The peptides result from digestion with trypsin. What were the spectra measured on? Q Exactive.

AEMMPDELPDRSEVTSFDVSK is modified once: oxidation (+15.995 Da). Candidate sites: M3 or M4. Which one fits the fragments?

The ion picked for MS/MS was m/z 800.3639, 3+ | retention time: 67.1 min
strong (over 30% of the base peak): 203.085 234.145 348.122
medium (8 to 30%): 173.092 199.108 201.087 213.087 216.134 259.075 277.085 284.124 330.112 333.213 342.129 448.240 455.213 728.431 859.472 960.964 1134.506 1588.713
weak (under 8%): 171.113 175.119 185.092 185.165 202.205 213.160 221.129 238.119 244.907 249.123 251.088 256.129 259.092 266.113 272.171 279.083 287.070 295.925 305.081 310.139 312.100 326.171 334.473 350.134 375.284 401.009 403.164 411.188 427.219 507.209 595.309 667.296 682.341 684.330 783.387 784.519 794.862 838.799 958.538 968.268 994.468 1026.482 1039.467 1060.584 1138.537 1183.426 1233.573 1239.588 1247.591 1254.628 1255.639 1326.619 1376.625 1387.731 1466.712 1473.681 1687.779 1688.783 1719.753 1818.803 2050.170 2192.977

The residue carrying it is M3: AEM[+15.9949]MPDELPDRSEVTSFDVSK. Ion(s) b3 at 348.122 and y18²⁺ at 1026.482: match for M3, no match for M4.

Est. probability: 0.99
Assigned peaks:
- b3, 348.122
- y2, 234.145
- a2, 173.092
- y3, 333.213
- b2, 201.087
- b3-H2O, 330.112
- internal-PDE, 342.129
- y17²⁺, 960.964
- y2-H2O, 216.134
- internal-PD, 213.087
- internal-PDEL, 455.213
- internal-EM[+15.9949], 277.085
- y4, 448.240
- internal-EM[+15.9949]-H2O, 259.075
- b3-CH4SO, 284.124
- internal-M[+15.9949]M, 279.083
- y6, 682.341
- y7, 783.387
- y13, 1466.712
- y5, 595.309
- internal-M[+15.9949]M-CO, 251.088
- y18²⁺, 1026.482
- internal-SFD, 350.134
- internal-PD-CO, 185.092
- y11 iso1, 1255.639
- internal-PDELPD, 667.296
- y9-NH3, 994.468
- internal-LPD, 326.171
- y11, 1254.628
- internal-PDRSEV, 684.330